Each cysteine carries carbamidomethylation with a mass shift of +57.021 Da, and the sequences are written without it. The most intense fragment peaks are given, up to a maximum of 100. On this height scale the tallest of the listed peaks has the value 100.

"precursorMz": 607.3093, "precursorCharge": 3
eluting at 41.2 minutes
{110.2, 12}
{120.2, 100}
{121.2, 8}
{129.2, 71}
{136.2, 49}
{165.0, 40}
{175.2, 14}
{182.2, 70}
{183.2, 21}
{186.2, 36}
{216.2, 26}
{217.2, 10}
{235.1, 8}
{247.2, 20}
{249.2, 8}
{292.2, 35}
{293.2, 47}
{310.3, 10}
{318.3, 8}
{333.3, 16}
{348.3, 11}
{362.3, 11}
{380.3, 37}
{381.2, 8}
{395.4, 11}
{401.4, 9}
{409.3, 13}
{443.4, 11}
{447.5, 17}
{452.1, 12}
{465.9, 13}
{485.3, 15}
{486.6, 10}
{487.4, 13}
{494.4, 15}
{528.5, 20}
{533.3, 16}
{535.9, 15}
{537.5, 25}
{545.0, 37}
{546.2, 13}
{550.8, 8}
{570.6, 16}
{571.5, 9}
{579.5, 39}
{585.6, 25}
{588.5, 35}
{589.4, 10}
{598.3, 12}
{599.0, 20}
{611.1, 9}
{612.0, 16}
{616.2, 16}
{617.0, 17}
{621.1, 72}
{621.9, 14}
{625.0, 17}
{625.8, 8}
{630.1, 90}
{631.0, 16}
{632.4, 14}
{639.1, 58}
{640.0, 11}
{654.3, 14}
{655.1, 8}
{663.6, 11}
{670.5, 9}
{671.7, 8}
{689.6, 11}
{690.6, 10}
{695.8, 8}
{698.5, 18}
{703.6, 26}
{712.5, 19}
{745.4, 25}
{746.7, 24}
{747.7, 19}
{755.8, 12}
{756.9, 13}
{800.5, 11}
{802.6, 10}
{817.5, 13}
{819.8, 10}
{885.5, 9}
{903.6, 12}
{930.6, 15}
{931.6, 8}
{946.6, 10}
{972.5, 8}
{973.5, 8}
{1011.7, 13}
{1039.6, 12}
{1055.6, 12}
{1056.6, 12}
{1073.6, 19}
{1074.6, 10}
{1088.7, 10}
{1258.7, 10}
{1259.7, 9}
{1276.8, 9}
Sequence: GKPIHHFLGTSTFSQY
P(correct): 99%
Formula: C85H122N22O23 | Calculated mass: 1818.9053 Da | Precursor error: +0.4 ppm | Intensity explained: 37% | Cleavages seen: 11 of 15 | Protein match: All-trans-retinol dehydrogenase [NAD(+)] ADH1B (ADH1B, P00325) | Protein's organism: Homo sapiens | Neutral mass: 1818.906 Da | Cleavage: one end was not made by the enzyme | Order not shown by the fragments: G1-K2, P3-H5, S11-T12
Peak identities:
110.2 imm(H)
120.2 imm(F)
136.2 imm(Y)
182.2 y1+
186.2 b2+
292.2 y2-H2O+
310.3 y2+
409.3 b7++
465.9 b8++
494.4 b9++
533.3 b5+
545.0 b10++
579.5 b11-H2O++
588.5 b11++ or y15+++
630.1 b12-H2O++
639.1 b12++
670.5 b6+
712.5 b13++
817.5 b7+
930.6 b8+
931.6 b8+ 13C
1088.7 b10+
1276.8 b12+

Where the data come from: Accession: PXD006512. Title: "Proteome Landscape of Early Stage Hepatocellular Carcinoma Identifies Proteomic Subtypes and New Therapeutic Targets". The sample originates from Homo sapiens. Digested with trypsin. The spectra come from Orbitrap Fusion, and fragmentation was by HCD. Low-resolution MS/MS; allow 0.5 m/z on fragment masses.